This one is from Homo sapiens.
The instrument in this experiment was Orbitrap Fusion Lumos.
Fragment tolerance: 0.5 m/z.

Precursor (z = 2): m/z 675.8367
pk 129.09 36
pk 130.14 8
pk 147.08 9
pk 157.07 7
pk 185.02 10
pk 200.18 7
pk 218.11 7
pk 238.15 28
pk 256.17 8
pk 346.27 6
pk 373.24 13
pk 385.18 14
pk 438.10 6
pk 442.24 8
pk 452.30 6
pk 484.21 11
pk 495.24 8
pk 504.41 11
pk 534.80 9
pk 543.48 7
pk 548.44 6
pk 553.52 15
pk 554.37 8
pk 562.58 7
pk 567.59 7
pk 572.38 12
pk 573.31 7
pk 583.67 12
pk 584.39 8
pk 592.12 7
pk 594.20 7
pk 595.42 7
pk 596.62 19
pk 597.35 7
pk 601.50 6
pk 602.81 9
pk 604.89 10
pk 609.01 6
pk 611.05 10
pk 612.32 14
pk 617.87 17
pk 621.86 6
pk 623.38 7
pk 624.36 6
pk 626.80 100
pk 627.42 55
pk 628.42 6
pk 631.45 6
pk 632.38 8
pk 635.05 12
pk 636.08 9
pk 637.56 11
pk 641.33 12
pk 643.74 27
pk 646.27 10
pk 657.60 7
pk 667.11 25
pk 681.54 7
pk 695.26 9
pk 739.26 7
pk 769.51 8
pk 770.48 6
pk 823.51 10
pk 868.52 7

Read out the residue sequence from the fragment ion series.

Charge 2+ and m/z 675.8367 put the neutral mass of the precursor at 1349.659 Da.

Take water plus a proton (19.018) as the start and read the y series from the C-terminus:
y1 147.08: +128.06 = K/Q
y2 218.11: +71.03 = A
y3 346.27: +128.16 = K/Q
y5 572.38: +226.11 = a gap that fits E + P, or L/I + L/I (order open)
y(n) 739.26: +166.88 = unidentified residues
From the last y ion up to MH+: 611.41 = unidentified residues

b ions, from the N-terminus, starting at a proton (1.007):
b2 185.02: +184.01 = a gap that fits A + L/I, or P + S (order open)
b3 256.17: +71.15 = A
b4 385.18: +129.01 = E
b5 484.21: +99.03 = V
b6 612.32: +128.11 = K/Q

So far the sequence reads <184.01>AEV(K/Q)<166.88><226.11>(K/Q)A(K/Q), with masses in place of the unread parts.

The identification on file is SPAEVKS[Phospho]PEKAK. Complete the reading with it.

- SP: calculated 184.085, observed 184.01
- S[Phospho]: calculated 166.998, observed 166.88
- PE: calculated 226.095, observed 226.11
Calculated mass 1349.659 Da; observed 1349.659 Da.

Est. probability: 0.99
Explained peaks:
* 129.09 = y1-18
* 147.08 = y1
* 157.07 = a2
* 185.02 = b2
* 200.18 = y2-18
* 218.11 = y2
* 238.15 = b3-18
* 256.17 = b3
* 346.27 = y3
* 385.18 = b4
* 484.21 = b5
* 534.80 = y10-98^2
* 548.44 = y9^2
* 572.38 = y5
* 602.81 = b11^2
* 612.32 = b6
* 626.80 = p-98^2
* 632.38 = y11^2
* 641.33 = y6-98
* 667.11 = p-18^2
* 739.26 = y6
* 769.51 = y7-98
* 868.52 = y8-98